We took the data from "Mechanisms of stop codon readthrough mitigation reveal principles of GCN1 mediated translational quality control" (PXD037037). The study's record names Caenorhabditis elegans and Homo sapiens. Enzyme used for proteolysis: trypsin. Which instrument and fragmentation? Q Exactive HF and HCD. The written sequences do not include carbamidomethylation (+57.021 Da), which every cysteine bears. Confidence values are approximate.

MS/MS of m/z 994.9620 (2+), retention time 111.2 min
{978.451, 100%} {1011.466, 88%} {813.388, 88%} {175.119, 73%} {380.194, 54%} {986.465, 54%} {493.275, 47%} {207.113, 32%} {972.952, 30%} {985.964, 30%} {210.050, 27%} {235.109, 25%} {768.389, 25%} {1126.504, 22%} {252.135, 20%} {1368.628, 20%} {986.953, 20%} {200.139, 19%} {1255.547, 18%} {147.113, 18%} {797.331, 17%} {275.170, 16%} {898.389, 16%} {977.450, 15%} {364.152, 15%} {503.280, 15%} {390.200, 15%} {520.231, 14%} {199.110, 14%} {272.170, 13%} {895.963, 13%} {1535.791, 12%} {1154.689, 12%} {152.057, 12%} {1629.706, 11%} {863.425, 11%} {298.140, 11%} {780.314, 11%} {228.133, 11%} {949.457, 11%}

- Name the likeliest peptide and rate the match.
  SFETRLEDLTNYCGQR
Conf.: confident

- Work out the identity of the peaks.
  y1 (175.12); a2 (207.11); b2 (235.11); b3 (364.15); y4 (520.23); y6-NH3 (780.31); y6 (797.33); y13^2 (813.39); b7 (863.43); y7 (898.39); b8 (978.45); precursor-H2O^2 (985.96); precursor-NH3^2 (986.47); y8 (1011.47); y9 (1126.50); y10 (1255.55); y11 (1368.63); b13 (1629.71)